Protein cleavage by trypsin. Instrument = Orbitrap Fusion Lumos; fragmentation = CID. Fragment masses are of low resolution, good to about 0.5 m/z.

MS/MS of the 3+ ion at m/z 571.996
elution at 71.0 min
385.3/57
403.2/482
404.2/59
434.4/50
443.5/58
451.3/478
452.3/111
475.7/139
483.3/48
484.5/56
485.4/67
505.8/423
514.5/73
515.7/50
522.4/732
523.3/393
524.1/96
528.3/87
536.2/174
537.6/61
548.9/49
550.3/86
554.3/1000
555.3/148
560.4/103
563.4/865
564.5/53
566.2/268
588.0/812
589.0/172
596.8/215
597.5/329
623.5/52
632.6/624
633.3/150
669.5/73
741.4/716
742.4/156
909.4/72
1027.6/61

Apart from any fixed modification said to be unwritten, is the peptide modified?
Yes, the following: a TMTpro tag on the N-terminus and a TMTpro tag on K9.

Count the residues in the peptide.
9 residues.

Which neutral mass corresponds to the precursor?
(m/z − 1.00728) × 3 = 1712.966 Da.

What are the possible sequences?
- [+304.2071]-VYYVDTFAK[+304.2071] (confident)

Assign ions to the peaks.
451.3 (y1), 522.4 (y2), 669.5 (y3), 443.5 (y5^2+), 596.8 (b7^2+), 632.6 (b8^2+), 1027.6 (b6-H2O), 514.5 (b6-H2O^2+), 588.0 (b7-H2O^2+), 623.5 (b8-H2O^2+), 566.2 (precursor-H2O^3+), 452.3 (y1 isotope)